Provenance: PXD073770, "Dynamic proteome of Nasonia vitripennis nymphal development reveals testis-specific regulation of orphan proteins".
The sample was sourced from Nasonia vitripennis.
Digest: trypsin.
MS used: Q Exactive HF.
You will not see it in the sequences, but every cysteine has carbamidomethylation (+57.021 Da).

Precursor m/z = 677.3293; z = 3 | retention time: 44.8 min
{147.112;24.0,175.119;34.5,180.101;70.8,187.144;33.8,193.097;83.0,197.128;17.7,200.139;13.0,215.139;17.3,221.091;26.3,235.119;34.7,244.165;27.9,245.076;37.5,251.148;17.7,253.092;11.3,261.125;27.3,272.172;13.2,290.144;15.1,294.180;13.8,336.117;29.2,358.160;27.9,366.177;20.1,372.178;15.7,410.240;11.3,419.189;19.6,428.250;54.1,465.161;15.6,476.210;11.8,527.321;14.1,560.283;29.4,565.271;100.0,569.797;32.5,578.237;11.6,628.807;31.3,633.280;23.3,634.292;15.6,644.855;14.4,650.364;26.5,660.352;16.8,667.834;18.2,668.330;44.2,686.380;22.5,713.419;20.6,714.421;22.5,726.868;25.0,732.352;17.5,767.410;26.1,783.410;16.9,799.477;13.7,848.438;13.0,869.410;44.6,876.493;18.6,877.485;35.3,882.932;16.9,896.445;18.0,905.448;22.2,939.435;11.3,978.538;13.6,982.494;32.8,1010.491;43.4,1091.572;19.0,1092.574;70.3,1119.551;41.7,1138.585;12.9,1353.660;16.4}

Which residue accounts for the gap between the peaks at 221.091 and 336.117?
It works out to 115.026, which fits aspartate (D) (residue mass 115.027).

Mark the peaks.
[(175.119, "y1 +R"), (290.144, "y2 +D"), (419.189, "y3 +E"), (633.280, "y5 +VD"), (732.352, "y6 +V"), (869.410, "y7 +H"), (982.494, "y8 +I"), (1119.551, "y9 +H"), (560.283, "y9++"), (628.807, "y10++ +H"), (1353.660, "y11 +P"), (726.868, "y12++ +V"), (783.410, "y13++ +L"), (905.448, "y15++ +DE"), (221.091, "b2 +GY"), (336.117, "b3 +D"), (465.161, "b4 +E"), (578.237, "b5 +L"), (668.330, "y11-H2O++"), (896.445, "y15-H2O++"), (193.097, "a2"), (358.160, "int DEL"), (372.178, "int PHH")]

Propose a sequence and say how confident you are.
GYDELVPHHIHVVDEDR, 99%

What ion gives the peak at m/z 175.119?
The ion y1 gives the peak at m/z 175.119; it corresponds to the last residue (R), charge 1+.

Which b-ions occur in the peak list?
b2, b3, b4 and b5.

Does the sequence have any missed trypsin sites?
No, none.